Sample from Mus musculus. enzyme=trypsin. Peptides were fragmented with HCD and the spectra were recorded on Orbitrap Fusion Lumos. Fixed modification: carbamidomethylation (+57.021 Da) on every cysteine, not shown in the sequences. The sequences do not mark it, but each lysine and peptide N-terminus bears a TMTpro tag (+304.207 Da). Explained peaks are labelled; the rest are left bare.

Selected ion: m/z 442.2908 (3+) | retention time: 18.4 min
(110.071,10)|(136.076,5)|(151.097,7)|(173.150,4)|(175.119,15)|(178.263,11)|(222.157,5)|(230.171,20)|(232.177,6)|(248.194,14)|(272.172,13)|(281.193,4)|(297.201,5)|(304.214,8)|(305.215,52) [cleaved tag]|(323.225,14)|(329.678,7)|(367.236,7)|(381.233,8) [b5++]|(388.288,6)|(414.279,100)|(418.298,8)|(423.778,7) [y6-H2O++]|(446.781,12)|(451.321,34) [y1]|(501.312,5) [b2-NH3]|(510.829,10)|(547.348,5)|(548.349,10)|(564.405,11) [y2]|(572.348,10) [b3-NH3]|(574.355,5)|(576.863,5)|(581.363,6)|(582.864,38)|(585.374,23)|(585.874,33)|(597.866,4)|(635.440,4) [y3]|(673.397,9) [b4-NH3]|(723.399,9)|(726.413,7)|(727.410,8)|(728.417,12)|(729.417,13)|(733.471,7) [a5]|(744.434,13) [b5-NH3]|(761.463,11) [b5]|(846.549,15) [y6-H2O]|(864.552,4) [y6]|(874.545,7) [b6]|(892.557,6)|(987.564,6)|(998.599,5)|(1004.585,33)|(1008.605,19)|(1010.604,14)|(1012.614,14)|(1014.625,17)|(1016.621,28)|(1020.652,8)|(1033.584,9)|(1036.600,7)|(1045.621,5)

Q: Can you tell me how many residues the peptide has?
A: 7 residues long.

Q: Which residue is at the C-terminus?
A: That is lysine (K).

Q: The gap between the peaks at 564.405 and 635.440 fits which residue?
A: Here the gap is 71.035, a match for alanine (A) with its residue mass of 71.037.

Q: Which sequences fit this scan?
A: RGATAIK, 95%

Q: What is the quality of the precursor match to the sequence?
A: The error is +1.7 ppm, given a calculated m/z of 442.2901.